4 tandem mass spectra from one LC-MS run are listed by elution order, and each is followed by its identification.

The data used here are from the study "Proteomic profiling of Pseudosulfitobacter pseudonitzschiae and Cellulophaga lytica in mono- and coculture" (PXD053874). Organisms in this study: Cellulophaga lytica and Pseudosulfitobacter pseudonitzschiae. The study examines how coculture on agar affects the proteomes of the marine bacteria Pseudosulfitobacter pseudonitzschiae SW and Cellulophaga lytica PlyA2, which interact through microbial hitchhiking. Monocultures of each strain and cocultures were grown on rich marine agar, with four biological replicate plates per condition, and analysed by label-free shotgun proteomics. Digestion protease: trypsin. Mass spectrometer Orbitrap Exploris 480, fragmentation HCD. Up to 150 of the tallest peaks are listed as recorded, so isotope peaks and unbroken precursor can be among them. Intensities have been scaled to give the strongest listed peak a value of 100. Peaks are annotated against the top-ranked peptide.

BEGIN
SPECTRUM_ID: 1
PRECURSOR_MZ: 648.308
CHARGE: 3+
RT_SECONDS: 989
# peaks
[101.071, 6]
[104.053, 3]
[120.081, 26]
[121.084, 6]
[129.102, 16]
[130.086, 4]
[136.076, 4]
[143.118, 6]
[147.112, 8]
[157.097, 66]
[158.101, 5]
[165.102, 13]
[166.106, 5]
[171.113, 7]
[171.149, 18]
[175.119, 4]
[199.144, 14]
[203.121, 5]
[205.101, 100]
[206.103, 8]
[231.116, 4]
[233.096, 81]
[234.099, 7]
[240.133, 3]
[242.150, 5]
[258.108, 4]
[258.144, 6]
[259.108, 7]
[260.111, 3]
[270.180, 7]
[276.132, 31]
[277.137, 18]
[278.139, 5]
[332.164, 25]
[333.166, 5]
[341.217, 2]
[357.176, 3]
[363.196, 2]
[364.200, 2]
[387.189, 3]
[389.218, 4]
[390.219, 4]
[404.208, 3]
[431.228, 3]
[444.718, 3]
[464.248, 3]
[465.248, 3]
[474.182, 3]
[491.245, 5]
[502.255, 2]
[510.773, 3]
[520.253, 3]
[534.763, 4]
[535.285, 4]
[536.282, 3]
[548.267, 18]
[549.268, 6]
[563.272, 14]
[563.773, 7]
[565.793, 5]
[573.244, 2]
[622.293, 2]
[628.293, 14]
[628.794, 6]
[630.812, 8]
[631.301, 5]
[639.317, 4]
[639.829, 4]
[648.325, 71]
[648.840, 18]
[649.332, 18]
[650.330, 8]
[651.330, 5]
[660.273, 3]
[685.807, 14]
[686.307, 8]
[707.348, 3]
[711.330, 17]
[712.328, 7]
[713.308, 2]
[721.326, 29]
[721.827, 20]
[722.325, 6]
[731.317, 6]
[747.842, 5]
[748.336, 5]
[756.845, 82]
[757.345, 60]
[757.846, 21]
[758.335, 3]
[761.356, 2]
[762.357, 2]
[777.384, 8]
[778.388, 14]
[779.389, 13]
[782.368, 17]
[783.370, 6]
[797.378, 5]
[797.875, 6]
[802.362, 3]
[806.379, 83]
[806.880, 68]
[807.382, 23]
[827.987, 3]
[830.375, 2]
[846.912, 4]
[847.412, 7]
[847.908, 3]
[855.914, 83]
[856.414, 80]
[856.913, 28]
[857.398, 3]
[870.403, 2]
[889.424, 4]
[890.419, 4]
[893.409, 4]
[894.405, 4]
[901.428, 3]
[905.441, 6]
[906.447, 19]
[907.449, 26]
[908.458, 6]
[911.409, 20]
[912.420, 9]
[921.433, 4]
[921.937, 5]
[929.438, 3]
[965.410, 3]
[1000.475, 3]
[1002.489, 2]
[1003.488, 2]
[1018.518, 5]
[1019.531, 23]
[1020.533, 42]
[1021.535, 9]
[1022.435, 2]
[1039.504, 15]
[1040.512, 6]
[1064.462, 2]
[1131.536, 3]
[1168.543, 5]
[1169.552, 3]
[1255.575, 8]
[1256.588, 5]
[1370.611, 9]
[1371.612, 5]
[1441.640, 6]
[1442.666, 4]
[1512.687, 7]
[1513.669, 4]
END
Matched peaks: 147.112 -> y1 | 491.245 -> y4 | 548.267 -> y5 | 711.330 -> y6 | 782.368 -> y7 | 911.409 -> y8 | 1039.504 -> y9 | 520.253 -> y9²⁺ | 1168.543 -> y10 | 1255.575 -> y11 | 628.293 -> y11²⁺ | 1370.611 -> y12 | 685.807 -> y12²⁺ | 1441.640 -> y13 | 721.326 -> y13²⁺ | 1512.687 -> y14 | 756.845 -> y14²⁺ | 806.379 -> y15²⁺ | 855.914 -> y16²⁺ | 921.433 -> y17²⁺ | 233.096 -> b2 | 332.164 -> b3 | 431.228 -> b4 | 129.102 -> y1-H2O | 130.086 -> y1-NH3 | 258.144 -> y2-H2O | 387.189 -> y3-NH3 | 747.842 -> y14-H2O²⁺ | 797.378 -> y15-H2O²⁺ | 846.912 -> y16-H2O²⁺ | 205.101 -> a2 | 143.118 -> int(VA-CO) | 171.113 -> int(VA) | 171.149 -> int(VV-CO) | 199.144 -> int(VV) | 203.121 -> int(MV-CO) | 231.116 -> int(MV) | 242.150 -> int(VAA) | 258.108 -> int(QE) | 270.180 -> int(VVA) | 341.217 -> int(VVAA) | 357.176 -> int(VAAD) | 101.071 -> immonium Q | 104.053 -> immonium M | 136.076 -> immonium Y | 206.103 -> a2 iso1 | 234.099 -> b2 iso1 | 333.166 -> b3 iso1 | 549.268 -> y5 iso1 | 628.794 -> y11²⁺ iso1 | 686.307 -> y12²⁺ iso1 | 712.328 -> y6 iso1 | 721.827 -> y13²⁺ iso1 | 722.325 -> y13²⁺ iso2 | 757.345 -> y14²⁺ iso1 | 757.846 -> y14²⁺ iso2 | 783.370 -> y7 iso1 | 797.875 -> y15-H2O²⁺ iso1 | 806.880 -> y15²⁺ iso1 | 807.382 -> y15²⁺ iso2 | 847.412 -> y16-H2O²⁺ iso1 | 847.908 -> y16-H2O²⁺ iso2 | 856.414 -> y16²⁺ iso1 | 856.913 -> y16²⁺ iso2 | 912.420 -> y8 iso1 | 921.937 -> y17²⁺ iso1 | 1040.512 -> y9 iso1 | 1169.552 -> y10 iso1 | 1256.588 -> y11 iso1 | 1371.612 -> y12 iso1
Proposed peptide: TMVVAADSEKEAYGSQEK - 0.99
Formula: C81H131N21O32S
Monoisotopic mass: 1941.8990 Da
Backbone bonds with an ion: 15 of 17
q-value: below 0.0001
Residues the ladder does not order: S15-E17
Probably mixed in: FQIQQNATSTR [z=2] - 175.119 -> y1 | 276.132 -> b2 | 363.196 -> y3 | 389.218 -> b3 | 464.248 -> y4 | 535.285 -> y5 | 777.384 -> y7 | 905.441 -> y8

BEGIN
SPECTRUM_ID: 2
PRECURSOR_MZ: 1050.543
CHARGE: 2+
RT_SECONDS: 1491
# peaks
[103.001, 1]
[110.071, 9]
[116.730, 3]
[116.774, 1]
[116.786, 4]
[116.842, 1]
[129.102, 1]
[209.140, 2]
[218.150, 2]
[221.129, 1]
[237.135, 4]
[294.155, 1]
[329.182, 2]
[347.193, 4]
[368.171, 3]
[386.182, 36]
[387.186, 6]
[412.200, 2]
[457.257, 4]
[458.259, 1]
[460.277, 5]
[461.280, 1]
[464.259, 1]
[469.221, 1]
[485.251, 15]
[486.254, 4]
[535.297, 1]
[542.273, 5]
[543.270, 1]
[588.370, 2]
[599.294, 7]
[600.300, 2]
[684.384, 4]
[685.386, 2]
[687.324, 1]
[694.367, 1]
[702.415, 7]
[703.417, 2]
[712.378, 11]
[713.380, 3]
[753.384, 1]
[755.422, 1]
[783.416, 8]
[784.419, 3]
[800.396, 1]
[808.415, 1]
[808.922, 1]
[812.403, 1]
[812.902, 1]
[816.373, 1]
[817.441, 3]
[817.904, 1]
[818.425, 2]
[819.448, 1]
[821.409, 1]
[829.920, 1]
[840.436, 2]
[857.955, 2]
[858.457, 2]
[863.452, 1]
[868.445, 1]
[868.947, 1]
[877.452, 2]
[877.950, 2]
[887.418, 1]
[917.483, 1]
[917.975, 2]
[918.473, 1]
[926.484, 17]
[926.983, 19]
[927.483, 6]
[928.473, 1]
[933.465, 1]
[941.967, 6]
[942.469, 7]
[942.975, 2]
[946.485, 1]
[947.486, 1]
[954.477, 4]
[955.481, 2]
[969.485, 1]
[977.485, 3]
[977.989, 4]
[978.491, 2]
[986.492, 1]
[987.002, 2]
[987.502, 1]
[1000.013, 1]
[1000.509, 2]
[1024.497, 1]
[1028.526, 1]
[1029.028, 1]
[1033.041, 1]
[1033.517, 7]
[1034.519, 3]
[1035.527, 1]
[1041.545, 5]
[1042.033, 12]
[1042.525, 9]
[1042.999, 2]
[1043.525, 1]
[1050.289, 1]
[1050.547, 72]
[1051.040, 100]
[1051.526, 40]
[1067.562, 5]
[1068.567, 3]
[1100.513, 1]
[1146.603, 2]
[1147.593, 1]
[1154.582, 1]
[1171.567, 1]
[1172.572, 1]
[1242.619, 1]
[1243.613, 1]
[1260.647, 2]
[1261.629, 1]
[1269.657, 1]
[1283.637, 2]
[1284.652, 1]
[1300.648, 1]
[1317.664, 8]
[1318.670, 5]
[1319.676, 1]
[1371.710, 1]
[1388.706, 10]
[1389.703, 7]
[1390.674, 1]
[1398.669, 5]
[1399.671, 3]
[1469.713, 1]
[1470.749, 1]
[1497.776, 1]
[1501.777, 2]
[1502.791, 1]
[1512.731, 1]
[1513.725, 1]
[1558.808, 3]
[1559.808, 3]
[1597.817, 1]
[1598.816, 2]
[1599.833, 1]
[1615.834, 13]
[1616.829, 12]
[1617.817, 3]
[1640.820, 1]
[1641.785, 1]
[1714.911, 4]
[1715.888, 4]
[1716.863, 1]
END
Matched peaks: 218.150 -> y2 | 347.193 -> y3 | 460.277 -> y4 | 588.370 -> y5 | 702.415 -> y6 | 817.441 -> y7 | 946.485 -> y8 | 1033.517 -> y9 | 1146.603 -> y10 | 1260.647 -> y11 | 1317.664 -> y12 | 1388.706 -> y13 | 1501.777 -> y14 | 1558.808 -> y15 | 1615.834 -> y16 | 808.415 -> y16²⁺ | 1714.911 -> y17 | 857.955 -> y17²⁺ | 926.484 -> y18²⁺ | 1000.013 -> y19²⁺ | 386.182 -> b3 | 485.251 -> b4 | 542.273 -> b5 | 599.294 -> b6 | 712.378 -> b7 | 783.416 -> b8 | 840.436 -> b9 | 954.477 -> b10 | 1067.562 -> b11 | 1154.582 -> b12 | 1283.637 -> b13 | 1398.669 -> b14 | 1640.820 -> b16 | 877.452 -> b17²⁺ | 941.967 -> b18²⁺ | 977.485 -> b19²⁺ | 129.102 -> y1-H2O | 329.182 -> y3-H2O | 928.473 -> y8-H2O | 1242.619 -> y11-H2O | 1300.648 -> y12-NH3 | 1597.817 -> y16-H2O | 1598.816 -> y16-NH3 | 917.483 -> y18-H2O²⁺ | 917.975 -> y18-NH3²⁺ | 368.171 -> b3-H2O | 694.367 -> b7-H2O | 868.445 -> b17-H2O²⁺ | 933.465 -> b18-NH3²⁺ | 221.129 -> a2 | 457.257 -> a4 | 684.384 -> a7 | 755.422 -> a8 | 1041.545 -> prec-H2O²⁺ | 1042.033 -> prec-NH3²⁺ | 1050.547 -> prec²⁺ | 209.140 -> int(HV-CO) | 237.135 -> int(HV) | 294.155 -> int(HVG) | 110.071 -> immonium H | 387.186 -> b3 iso1 | 458.259 -> a4 iso1 | 461.280 -> y4 iso1 | 486.254 -> b4 iso1 | 600.300 -> b6 iso1 | 685.386 -> a7 iso1 | 703.417 -> y6 iso1 | 713.380 -> b7 iso1 | 784.419 -> b8 iso1 | 808.922 -> y16²⁺ iso1 | 858.457 -> y17²⁺ iso1 | 868.947 -> b17-H2O²⁺ iso1 | 877.950 -> b17²⁺ iso1 | 918.473 -> y18-NH3²⁺ iso1 | 926.983 -> y18²⁺ iso1 | 927.483 -> y18²⁺ iso2 | 942.469 -> b18²⁺ iso1 | 942.975 -> b18²⁺ iso2 | 947.486 -> y8 iso1 | 955.481 -> b10 iso1 | 977.989 -> b19²⁺ iso1 | 978.491 -> b19²⁺ iso2 | 1000.509 -> y19²⁺ iso1 | 1034.519 -> y9 iso1 | 1035.527 -> y9 iso2 | 1042.525 -> prec-NH3²⁺ iso1 | 1051.040 -> prec²⁺ iso1 | 1068.567 -> b11 iso1 | 1243.613 -> y11-H2O iso1 | 1318.670 -> y12 iso1 | 1319.676 -> y12 iso2 | 1389.703 -> y13 iso1 | 1399.671 -> b14 iso1 | 1502.791 -> y14 iso1 | 1559.808 -> y15 iso1 | 1616.829 -> y16 iso1
Proposed peptide: TFHVGGIAGNISEDNKLEAK - 0.99
Formula: C91H146N26O31
Monoisotopic mass: 2099.0647 Da
Backbone bonds with an ion: 19 of 19
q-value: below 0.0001
Residues the ladder does not order: none

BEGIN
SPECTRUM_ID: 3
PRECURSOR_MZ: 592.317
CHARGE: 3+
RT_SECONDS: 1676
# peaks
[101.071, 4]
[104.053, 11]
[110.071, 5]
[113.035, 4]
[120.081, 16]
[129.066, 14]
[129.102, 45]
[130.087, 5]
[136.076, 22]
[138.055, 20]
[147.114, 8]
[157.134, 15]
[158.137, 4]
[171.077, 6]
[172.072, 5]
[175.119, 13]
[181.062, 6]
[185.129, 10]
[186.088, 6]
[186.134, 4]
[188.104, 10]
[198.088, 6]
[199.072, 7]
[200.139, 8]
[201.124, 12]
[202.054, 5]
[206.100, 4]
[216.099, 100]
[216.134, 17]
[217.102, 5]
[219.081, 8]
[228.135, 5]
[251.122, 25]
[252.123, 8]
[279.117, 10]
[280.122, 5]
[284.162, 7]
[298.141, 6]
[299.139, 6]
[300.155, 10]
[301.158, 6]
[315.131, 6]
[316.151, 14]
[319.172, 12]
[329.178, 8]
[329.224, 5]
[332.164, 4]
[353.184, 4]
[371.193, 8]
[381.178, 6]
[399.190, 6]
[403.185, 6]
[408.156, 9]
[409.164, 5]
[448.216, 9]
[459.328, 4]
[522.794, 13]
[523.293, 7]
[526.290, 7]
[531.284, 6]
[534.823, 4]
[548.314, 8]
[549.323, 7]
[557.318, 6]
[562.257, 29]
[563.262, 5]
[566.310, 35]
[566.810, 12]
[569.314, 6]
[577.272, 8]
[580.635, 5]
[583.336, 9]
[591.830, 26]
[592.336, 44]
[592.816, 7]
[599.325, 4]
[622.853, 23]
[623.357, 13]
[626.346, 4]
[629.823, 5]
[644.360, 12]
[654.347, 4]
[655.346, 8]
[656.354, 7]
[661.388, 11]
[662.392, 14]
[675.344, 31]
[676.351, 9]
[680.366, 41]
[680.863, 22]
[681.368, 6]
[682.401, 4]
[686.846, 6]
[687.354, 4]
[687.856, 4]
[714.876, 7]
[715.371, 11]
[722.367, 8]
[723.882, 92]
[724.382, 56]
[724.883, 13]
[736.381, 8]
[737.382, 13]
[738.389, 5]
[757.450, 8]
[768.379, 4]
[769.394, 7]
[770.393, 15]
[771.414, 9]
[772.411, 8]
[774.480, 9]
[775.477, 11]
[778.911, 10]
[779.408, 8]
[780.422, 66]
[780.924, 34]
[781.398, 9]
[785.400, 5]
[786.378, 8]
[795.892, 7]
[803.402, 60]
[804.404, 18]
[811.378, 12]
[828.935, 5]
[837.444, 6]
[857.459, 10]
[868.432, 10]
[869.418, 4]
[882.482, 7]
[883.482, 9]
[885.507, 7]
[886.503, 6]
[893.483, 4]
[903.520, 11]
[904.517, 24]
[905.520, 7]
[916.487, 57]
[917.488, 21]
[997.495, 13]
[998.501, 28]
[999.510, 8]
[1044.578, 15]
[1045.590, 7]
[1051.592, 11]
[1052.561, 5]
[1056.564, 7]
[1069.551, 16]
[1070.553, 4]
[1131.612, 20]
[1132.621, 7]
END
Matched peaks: 175.119 -> y1 | 319.172 -> y3 | 448.216 -> y4 | 562.257 -> y5 | 675.344 -> y6 | 803.402 -> y7 | 916.487 -> y8 | 1044.578 -> y9 | 522.794 -> y9²⁺ | 1131.612 -> y10 | 566.310 -> y10²⁺ | 622.853 -> y11²⁺ | 680.366 -> y12²⁺ | 723.882 -> y13²⁺ | 780.422 -> y14²⁺ | 837.444 -> y15²⁺ | 216.099 -> b2 | 329.178 -> b3 | 785.400 -> y7-H2O | 786.378 -> y7-NH3 | 714.876 -> y13-H2O²⁺ | 715.371 -> y13-NH3²⁺ | 771.414 -> y14-H2O²⁺ | 828.935 -> y15-NH3²⁺ | 198.088 -> b2-H2O | 199.072 -> b2-NH3 | 399.190 -> b4-NH3 | 188.104 -> a2 | 200.139 -> int(NL-CO) | 201.124 -> int(LS) | 216.134 -> int(SK) | 228.135 -> int(NL) | 298.141 -> int(LSD-H2O) | 316.151 -> int(LSD) | 403.185 -> int(SDLS) | 101.071 -> immonium Q | 217.102 -> b2 iso1 | 523.293 -> y9²⁺ iso1 | 563.262 -> y5 iso1 | 566.810 -> y10²⁺ iso1 | 623.357 -> y11²⁺ iso1 | 676.351 -> y6 iso1 | 680.863 -> y12²⁺ iso1 | 681.368 -> y12²⁺ iso2 | 724.382 -> y13²⁺ iso1 | 724.883 -> y13²⁺ iso2 | 780.924 -> y14²⁺ iso1 | 804.404 -> y7 iso1 | 917.488 -> y8 iso1 | 1045.590 -> y9 iso1 | 1132.621 -> y10 iso1
Proposed peptide: TNLSDLSKIQLNEGSR - 0.99
Formula: C73H127N23O28
Monoisotopic mass: 1773.9221 Da
Backbone bonds with an ion: 14 of 15
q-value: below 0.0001
Residues the ladder does not order: G14-S15

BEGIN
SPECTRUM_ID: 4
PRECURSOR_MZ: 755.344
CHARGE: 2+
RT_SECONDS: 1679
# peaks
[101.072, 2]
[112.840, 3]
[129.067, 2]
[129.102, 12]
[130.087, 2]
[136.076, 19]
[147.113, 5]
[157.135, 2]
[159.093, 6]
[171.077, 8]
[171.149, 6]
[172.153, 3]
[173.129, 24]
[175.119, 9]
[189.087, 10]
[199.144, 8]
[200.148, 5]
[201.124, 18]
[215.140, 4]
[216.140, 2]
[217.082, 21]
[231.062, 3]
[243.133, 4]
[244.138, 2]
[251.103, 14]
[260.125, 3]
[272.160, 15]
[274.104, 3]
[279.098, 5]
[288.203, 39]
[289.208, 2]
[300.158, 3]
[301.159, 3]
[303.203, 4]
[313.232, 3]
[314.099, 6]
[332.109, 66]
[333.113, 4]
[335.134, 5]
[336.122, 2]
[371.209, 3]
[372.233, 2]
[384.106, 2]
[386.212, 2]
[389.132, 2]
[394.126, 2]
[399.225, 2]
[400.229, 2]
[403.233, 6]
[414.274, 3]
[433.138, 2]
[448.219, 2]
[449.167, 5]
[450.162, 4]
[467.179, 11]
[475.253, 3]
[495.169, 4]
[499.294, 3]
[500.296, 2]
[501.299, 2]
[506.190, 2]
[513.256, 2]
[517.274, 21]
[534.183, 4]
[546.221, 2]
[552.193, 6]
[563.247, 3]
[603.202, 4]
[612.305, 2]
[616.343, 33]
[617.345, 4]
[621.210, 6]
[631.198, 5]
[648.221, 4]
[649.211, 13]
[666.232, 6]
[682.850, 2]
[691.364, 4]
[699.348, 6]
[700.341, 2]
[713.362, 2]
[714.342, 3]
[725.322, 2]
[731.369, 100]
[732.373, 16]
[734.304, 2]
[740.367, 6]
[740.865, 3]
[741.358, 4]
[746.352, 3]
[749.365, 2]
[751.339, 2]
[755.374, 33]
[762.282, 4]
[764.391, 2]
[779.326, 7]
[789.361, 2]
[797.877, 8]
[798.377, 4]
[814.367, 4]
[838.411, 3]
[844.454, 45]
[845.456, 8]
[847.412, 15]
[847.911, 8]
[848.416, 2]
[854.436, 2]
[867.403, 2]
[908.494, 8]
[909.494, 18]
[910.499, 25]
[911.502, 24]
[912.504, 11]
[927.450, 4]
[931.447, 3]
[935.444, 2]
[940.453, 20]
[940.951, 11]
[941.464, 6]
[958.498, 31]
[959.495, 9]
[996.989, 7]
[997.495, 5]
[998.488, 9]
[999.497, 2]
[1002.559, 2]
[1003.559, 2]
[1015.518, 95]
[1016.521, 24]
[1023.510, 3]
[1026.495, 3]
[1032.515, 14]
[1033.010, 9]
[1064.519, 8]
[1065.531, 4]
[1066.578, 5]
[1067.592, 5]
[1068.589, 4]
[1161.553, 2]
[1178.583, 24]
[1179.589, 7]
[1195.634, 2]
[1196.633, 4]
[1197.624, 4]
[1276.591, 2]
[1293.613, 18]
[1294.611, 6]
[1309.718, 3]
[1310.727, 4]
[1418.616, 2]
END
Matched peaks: 175.119 -> y1 | 288.203 -> y2 | 403.233 -> y3 | 517.274 -> y4 | 616.343 -> y5 | 731.369 -> y6 | 844.454 -> y7 | 958.498 -> y8 | 1015.518 -> y9 | 1178.583 -> y10 | 1293.613 -> y11 | 217.082 -> b2 | 332.109 -> b3 | 495.169 -> b4 | 552.193 -> b5 | 666.232 -> b6 | 779.326 -> b7 | 713.362 -> y6-H2O | 714.342 -> y6-NH3 | 998.488 -> y9-NH3 | 1161.553 -> y10-NH3 | 1276.591 -> y11-NH3 | 314.099 -> b3-H2O | 534.183 -> b5-H2O | 648.221 -> b6-H2O | 649.211 -> b6-NH3 | 189.087 -> a2 | 467.179 -> a4 | 231.062 -> int(DD) | 251.103 -> int(DY-CO) | 279.098 -> int(DY) | 335.134 -> int(YGN) | 336.122 -> int(DYG) | 394.126 -> int(DDY) | 448.219 -> int(YGNI) | 450.162 -> int(DYGN) | 136.076 -> immonium Y | 289.208 -> y2 iso1 | 333.113 -> b3 iso1 | 617.345 -> y5 iso1 | 732.373 -> y6 iso1 | 845.456 -> y7 iso1 | 959.495 -> y8 iso1 | 999.497 -> y9-NH3 iso1 | 1016.521 -> y9 iso1 | 1179.589 -> y10 iso1 | 1294.611 -> y11 iso1
Proposed peptide: TDDYGNIDVNDLR - 0.99
Formula: C62H96N18O26
Monoisotopic mass: 1508.6743 Da
Backbone bonds with an ion: 11 of 12
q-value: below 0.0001
Residues the ladder does not order: T1-D2